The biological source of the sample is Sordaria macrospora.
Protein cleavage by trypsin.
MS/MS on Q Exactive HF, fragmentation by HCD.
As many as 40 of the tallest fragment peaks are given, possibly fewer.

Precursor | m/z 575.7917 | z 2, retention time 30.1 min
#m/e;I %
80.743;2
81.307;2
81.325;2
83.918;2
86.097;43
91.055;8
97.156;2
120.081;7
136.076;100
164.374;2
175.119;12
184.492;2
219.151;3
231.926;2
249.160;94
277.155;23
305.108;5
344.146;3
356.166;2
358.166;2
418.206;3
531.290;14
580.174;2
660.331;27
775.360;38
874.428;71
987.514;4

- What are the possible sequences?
  YIVDELNER
Reliability: firm

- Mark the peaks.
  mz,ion
175.119,y1
418.206,y3
531.290,y4
660.331,y5
775.360,y6
874.428,y7
987.514,y8
277.155,b2
249.160,a2
344.146,internal-VDE
86.097,imm L/I
136.076,imm Y

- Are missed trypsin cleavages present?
  There are none.

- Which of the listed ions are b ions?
  b2.

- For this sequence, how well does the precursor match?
  The expected m/z is 575.7906, making the error +1.9 ppm.